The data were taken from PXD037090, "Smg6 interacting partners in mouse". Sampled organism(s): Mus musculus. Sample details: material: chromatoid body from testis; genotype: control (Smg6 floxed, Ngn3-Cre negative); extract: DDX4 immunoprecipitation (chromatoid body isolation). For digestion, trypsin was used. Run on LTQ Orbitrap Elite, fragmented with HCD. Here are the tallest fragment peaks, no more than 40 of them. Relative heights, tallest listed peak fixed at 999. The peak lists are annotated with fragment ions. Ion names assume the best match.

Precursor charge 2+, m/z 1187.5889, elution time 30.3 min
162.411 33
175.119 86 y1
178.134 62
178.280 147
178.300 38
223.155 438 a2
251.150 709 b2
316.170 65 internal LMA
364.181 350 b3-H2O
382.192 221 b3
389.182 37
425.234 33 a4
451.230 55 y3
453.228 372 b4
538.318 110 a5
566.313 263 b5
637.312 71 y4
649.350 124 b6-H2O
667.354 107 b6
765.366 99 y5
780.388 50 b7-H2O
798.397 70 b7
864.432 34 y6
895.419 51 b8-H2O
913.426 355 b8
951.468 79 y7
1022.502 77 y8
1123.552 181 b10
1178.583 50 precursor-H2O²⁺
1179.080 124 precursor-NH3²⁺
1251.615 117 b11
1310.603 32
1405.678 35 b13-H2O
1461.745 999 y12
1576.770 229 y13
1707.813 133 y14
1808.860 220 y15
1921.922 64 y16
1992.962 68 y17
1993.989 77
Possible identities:
* HLMALTMDPLQTASVQWFER - firm
Modified residues: none; Theoretical neutral mass: 2373.1610 Da; Mass error: +1.0 ppm; Matched intensity: 93%; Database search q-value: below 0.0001; Protein match: Adenylosuccinate lyase (Adsl, P54822); Precursor neutral mass: 2373.163 Da; Order taken from the database: H1-L2, P9-L10, F18-E19